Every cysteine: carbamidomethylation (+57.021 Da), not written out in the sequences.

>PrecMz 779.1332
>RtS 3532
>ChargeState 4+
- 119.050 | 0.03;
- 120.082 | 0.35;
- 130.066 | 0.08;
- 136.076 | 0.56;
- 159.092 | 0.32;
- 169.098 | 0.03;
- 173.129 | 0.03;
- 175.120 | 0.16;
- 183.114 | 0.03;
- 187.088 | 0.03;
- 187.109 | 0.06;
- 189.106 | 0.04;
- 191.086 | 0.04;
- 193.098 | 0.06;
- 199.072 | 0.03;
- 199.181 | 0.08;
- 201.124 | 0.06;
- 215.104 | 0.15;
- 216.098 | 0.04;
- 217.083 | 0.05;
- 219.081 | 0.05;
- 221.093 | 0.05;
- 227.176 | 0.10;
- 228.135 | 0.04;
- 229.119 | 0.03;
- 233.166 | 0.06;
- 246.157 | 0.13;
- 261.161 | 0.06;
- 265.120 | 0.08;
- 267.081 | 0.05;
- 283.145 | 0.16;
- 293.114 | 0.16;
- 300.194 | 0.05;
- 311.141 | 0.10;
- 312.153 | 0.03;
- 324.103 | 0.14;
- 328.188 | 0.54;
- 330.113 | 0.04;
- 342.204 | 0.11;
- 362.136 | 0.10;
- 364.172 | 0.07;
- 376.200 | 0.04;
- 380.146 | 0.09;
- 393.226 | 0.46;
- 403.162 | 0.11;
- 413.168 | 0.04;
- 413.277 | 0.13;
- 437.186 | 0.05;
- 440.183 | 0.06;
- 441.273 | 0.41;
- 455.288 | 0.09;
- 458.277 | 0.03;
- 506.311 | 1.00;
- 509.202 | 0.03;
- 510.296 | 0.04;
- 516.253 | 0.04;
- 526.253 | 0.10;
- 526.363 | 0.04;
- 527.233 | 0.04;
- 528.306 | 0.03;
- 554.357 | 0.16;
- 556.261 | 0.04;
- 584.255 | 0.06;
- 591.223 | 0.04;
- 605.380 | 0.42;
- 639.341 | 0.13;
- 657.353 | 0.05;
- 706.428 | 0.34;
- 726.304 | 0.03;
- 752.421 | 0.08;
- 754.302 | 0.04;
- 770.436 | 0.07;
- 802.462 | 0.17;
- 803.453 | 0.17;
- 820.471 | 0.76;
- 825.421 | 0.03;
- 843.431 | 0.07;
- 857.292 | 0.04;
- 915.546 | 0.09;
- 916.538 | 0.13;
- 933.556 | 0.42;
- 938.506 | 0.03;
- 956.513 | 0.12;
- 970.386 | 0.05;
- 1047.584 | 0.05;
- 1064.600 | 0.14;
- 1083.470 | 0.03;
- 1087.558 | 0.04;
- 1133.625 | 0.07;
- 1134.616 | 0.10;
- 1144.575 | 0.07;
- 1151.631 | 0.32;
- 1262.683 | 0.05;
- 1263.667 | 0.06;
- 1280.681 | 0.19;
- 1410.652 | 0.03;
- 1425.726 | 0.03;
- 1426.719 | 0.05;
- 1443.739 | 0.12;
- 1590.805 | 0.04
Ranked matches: {"[Acetyl]-DIIISEWMGYCLFYESMLNTVIFAR": 0.90}
Mass error: +9.3 ppm
Matched intensity: 68%
Bonds covered: 13 of 24
Protein: Protein arginine N-methyltransferase 8 (PRMT8, Q9NR22)
Protein positions: 180-204
Precursor neutral mass: 3112.504 Da
Assigned peaks:
y(1) 175.12
y(2) 246.16
y(3) 393.23
y(4) 506.31
y(5) 605.38
y(6) 706.43
y(7) 820.47
y(8) 933.56
y(9) 1064.60
y(10) 1151.63
y(11) 1280.68
y(12) 1443.74
y(13) 1590.81
y(3)-NH3 376.20
y(7)-H2O 802.46
y(8)-H2O 915.55
y(8)-NH3 916.54
y(8)-H2O(2+) 458.28
y(10)-H2O 1133.63
y(12)-H2O 1425.73
y(12)-NH3 1426.72
int(IS-CO) 173.13
int(IS-H2O) 183.11
int(SM-CO) 191.09
int(GY-CO) 193.10
int(SE-H2O) 199.07
int(II-CO) 199.18
int(IS) 201.12
int(NT) 216.10
int(SE) 217.08
int(SM) 219.08
int(GY) 221.09
int(II) 227.18
int(LN) 228.14
int(LF-CO) 233.17
int(LF) 261.16
int(YE-CO) 265.12
int(FY-CO) 283.15
int(YE) 293.11
int(FY) 311.14
int(YC) 324.10
int(YES-H2O) 362.14
int(YES) 380.15
int(SEW) 403.16
int(YCL) 437.19
int(FYE) 440.18
int(YCLF) 584.26
imm F 120.08
imm Y 136.08
imm W 159.09

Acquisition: The sample was obtained from Homo sapiens. Method used for fragmentation: HCD.